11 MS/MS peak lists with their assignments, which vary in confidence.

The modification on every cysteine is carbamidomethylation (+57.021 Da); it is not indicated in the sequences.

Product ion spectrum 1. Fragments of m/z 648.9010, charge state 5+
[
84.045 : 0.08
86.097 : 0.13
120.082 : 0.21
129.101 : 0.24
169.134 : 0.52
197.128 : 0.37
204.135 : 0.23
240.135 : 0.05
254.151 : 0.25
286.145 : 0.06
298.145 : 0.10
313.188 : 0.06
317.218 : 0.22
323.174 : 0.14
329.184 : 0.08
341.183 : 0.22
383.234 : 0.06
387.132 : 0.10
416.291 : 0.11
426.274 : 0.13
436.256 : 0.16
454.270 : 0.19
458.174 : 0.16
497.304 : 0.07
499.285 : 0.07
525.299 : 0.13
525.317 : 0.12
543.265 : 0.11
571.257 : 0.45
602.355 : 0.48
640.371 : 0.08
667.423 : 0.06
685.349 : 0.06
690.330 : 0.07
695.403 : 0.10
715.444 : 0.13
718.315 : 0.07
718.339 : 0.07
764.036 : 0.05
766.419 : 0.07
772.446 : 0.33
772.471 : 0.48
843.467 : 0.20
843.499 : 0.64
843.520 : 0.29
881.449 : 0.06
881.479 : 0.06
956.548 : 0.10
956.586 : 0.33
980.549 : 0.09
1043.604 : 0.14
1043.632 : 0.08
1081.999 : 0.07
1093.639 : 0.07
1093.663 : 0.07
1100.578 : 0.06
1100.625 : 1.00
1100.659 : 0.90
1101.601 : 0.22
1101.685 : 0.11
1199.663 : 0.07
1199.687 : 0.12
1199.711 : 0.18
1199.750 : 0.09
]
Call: unidentified
Neutral mass: 3239.469 Da

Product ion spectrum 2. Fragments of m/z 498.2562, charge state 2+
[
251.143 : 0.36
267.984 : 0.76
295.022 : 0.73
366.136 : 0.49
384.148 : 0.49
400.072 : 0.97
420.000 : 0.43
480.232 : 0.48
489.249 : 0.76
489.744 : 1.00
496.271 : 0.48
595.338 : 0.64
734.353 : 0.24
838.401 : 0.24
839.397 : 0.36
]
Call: EDRVPHSR
Match probability: 80%
Other possibilities: something else - 20%
Neutral mass: 994.498 Da
Fragment annotation: {"b3-NH3": 384.148, "precursor-H2O++": 489.249, "precursor-NH3++": 489.744, "y4": 496.271, "y5": 595.338, "b6": 734.353}

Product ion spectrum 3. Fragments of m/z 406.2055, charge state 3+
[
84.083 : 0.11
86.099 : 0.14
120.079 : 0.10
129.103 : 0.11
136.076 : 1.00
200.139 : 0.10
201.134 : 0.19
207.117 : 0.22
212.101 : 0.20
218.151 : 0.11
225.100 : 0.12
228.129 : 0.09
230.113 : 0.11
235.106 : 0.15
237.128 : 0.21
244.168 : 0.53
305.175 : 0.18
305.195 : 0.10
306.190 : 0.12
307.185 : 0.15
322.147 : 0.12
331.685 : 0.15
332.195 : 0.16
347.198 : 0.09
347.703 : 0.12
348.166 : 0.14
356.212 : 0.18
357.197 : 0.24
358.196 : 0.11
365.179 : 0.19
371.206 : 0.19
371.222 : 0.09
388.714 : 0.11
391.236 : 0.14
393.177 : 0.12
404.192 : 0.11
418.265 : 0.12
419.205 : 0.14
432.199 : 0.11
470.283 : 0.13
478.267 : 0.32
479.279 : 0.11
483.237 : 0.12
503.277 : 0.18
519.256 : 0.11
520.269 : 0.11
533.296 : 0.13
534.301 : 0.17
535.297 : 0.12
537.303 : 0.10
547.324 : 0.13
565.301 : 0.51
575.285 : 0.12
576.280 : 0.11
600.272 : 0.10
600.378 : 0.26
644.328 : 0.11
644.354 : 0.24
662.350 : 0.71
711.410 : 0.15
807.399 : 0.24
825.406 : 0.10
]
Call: no confident match
Neutral mass: 1215.595 Da

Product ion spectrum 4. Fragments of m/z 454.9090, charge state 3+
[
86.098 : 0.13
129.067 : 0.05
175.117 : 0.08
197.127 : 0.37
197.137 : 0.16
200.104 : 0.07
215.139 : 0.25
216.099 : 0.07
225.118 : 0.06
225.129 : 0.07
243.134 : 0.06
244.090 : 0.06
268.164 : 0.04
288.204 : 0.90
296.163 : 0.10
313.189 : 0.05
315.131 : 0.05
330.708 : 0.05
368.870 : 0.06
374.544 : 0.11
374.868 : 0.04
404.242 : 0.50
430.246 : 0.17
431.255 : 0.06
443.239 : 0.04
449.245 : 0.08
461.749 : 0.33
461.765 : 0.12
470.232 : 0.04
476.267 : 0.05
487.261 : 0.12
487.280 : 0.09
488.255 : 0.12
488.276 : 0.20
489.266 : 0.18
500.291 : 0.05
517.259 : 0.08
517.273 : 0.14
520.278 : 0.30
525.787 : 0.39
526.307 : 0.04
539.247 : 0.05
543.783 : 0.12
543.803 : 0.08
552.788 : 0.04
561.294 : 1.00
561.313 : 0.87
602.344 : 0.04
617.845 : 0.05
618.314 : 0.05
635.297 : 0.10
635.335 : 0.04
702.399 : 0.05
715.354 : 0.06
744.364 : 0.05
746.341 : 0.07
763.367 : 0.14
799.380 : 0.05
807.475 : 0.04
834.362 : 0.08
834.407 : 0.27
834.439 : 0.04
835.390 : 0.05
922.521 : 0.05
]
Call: no confident match
Neutral mass: 1361.705 Da

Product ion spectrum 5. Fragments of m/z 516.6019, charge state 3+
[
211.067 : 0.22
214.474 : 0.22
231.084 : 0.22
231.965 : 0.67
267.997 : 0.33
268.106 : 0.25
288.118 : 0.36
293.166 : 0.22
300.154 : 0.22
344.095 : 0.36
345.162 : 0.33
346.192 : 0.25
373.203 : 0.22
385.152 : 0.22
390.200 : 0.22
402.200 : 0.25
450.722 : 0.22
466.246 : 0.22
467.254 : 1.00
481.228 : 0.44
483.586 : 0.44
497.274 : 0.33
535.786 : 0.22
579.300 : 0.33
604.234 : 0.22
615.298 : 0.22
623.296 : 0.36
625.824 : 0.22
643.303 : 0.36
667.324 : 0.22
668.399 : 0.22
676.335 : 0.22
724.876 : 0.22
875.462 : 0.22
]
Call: no confident match
Neutral mass: 1546.784 Da

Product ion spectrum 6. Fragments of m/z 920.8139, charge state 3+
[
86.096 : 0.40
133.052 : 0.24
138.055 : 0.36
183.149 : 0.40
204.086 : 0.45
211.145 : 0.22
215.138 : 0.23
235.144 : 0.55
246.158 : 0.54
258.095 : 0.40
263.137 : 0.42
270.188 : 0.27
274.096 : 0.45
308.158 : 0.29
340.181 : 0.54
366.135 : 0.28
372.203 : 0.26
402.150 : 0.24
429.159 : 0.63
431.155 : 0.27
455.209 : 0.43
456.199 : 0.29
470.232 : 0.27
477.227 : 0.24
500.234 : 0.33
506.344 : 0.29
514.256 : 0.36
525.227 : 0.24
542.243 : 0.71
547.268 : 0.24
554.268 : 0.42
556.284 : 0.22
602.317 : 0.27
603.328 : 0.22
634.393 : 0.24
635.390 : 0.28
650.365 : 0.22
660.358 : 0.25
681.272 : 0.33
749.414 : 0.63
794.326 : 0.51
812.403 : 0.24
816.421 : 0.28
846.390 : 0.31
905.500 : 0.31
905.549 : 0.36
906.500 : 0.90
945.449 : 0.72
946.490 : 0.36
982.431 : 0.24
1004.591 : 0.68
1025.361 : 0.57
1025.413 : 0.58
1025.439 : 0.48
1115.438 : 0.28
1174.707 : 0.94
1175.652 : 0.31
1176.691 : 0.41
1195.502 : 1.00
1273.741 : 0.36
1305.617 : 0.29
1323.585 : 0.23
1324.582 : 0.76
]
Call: unassigned
Neutral mass: 2759.420 Da

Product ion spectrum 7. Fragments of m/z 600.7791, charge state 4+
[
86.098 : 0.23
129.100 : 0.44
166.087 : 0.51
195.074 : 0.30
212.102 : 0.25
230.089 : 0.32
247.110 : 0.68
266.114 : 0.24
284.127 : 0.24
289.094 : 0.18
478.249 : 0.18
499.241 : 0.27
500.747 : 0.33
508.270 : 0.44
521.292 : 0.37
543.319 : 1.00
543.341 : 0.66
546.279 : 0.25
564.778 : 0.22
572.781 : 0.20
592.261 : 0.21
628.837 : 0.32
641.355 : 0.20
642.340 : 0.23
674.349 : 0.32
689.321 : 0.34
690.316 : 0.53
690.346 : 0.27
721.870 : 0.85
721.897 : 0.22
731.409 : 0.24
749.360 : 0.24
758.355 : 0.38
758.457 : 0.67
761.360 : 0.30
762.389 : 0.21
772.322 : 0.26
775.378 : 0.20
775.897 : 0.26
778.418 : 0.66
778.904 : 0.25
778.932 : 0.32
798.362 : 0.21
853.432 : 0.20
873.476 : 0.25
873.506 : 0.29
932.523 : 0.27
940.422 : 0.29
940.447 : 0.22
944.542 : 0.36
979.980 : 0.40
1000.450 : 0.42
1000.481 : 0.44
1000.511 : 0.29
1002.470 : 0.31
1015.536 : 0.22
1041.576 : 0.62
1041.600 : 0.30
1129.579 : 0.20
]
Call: NPACSGANICQVKPNDQHFSR
Match probability: 90%
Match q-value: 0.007; Species: Homo sapiens; Neutral mass: 2399.087 Da
Fragment annotation: {"Imm-L/I": 86.098, "b2-NH3": 195.074, "b2": 212.102, "b3-NH3": 266.114, "y4": 546.279, "y9++": 564.778, "y5": 674.349, "b14++": 749.360, "y12++": 758.355, "y6-NH3": 772.322, "y8": 1000.450}

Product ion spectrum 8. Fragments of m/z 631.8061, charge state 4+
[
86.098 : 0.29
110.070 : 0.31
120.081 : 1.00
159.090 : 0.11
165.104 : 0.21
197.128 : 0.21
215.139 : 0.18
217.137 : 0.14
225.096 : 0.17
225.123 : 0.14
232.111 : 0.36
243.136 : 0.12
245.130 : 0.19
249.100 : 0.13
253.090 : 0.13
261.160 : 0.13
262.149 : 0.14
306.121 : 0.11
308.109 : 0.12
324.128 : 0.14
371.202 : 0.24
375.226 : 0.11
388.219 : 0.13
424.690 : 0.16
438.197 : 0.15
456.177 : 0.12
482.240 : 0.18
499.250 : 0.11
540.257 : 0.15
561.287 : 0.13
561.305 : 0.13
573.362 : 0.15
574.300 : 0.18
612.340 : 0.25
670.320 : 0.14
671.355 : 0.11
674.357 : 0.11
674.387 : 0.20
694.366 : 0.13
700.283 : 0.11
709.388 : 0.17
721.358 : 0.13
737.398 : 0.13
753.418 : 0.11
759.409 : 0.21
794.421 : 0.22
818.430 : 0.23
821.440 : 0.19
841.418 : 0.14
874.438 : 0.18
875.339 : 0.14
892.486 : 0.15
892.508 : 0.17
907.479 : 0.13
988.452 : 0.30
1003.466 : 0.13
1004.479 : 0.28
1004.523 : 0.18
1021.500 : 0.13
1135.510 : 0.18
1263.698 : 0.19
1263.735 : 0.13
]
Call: unknown
Neutral mass: 2523.195 Da

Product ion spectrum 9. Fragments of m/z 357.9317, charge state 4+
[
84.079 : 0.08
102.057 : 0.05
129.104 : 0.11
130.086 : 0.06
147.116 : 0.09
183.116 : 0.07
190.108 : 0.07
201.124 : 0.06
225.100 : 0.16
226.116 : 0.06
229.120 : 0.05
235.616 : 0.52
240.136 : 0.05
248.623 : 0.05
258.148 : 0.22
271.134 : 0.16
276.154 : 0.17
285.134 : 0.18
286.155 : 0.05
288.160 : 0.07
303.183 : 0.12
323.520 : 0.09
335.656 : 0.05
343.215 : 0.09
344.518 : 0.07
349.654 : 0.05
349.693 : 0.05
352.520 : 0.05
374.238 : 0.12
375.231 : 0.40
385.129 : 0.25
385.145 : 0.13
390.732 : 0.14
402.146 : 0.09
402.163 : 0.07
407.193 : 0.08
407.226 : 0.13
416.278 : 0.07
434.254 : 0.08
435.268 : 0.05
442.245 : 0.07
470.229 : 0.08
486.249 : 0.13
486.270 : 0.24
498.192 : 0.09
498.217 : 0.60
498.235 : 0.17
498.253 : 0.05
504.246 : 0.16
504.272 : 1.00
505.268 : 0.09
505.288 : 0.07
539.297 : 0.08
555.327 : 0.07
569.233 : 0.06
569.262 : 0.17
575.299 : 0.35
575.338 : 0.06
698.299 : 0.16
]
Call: unassigned
Neutral mass: 1427.698 Da

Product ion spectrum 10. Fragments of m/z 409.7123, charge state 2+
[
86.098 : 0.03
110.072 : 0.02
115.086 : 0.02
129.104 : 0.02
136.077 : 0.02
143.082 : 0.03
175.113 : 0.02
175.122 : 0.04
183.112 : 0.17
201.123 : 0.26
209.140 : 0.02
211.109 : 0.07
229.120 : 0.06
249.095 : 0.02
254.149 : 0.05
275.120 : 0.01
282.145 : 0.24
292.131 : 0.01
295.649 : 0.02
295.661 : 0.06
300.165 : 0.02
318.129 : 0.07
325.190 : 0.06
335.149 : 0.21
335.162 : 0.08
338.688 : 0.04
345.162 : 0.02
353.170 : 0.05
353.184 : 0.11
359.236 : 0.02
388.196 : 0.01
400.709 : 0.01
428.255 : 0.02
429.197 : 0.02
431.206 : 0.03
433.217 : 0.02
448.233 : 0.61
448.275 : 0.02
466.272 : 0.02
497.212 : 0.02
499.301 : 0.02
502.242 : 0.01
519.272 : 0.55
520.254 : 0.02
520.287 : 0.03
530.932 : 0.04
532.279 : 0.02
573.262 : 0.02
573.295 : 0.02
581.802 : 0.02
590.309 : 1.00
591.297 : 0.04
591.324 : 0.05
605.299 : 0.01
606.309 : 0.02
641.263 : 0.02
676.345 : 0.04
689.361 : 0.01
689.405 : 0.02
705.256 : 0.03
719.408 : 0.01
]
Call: EVAALCR
Match probability: 90%
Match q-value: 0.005; Species: Homo sapiens; Neutral mass: 817.410 Da
Fragment annotation: {"Imm-L/I": 86.098, "internal-AA-CO": 115.086, "internal-AA": 143.082, "y1": 175.122, "a2": 201.123, "b2-H2O": 211.109, "b2": 229.120, "b3-H2O": 282.145, "y5++": 295.661, "y2-NH3": 318.129, "y2": 335.149, "internal-ALC": 345.162, "b4-H2O": 353.184, "precursor-H2O++": 400.709, "y3-NH3": 431.206, "y3": 448.233, "b5-H2O": 466.272, "y4-NH3": 502.242, "y4": 519.272, "y5": 590.309}

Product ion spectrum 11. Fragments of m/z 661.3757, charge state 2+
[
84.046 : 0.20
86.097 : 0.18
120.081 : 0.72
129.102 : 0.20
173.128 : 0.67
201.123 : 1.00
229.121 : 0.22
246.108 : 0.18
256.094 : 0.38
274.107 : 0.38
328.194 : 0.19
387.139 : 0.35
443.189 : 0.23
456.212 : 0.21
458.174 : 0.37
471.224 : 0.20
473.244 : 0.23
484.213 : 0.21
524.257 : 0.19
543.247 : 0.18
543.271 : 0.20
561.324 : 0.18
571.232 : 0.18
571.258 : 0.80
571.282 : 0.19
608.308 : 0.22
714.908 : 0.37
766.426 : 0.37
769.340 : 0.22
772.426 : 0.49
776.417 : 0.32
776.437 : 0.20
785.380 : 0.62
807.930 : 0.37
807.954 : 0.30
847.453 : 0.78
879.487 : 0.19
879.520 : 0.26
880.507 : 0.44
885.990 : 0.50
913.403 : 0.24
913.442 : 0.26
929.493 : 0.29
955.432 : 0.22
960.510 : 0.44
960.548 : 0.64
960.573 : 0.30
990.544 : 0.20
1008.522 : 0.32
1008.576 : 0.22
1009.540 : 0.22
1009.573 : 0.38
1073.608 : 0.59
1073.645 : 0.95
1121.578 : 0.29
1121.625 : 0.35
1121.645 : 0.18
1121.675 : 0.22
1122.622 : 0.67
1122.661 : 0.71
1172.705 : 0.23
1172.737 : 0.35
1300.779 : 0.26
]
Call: none found
Neutral mass: 1320.737 Da

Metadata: Derived from Homo sapiens. For digestion, trypsin was used. The experiment used TripleTOF 5600 as its mass spectrometer.